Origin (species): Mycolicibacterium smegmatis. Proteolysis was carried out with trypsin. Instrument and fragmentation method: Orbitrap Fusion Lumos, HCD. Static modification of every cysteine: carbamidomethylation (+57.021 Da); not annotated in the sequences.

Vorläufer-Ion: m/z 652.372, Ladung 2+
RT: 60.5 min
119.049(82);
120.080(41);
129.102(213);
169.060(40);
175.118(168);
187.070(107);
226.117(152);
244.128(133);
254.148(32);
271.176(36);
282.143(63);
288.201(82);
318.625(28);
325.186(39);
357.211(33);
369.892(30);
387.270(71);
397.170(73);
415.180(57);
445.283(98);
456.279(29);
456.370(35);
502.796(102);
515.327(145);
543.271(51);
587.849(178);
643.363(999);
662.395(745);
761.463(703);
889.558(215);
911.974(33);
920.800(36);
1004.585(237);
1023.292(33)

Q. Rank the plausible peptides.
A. EGLDKVFQVLR
How sure: very strong

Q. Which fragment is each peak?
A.
120.080 Imm-F
169.060 b2-H2O
175.118 y1
187.070 b2
244.128 internal DK
271.176 y2-NH3
282.143 b3-H2O
288.201 y2
357.211 internal LDK
387.270 y3
397.170 b4-H2O
415.180 b4
445.283 y7²⁺
456.279 internal LDKV
502.796 y8²⁺
515.327 y4
543.271 b5
587.849 y10²⁺
643.363 precursor-H2O²⁺
662.395 y5
761.463 y6
889.558 y7
1004.585 y8

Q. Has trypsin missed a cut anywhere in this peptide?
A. 1 missed, following K5.

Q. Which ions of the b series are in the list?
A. b2, b4 and b5.

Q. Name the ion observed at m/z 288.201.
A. The m/z 288.201 peak is y2, meaning the last 2 residues (LR), charge 1+.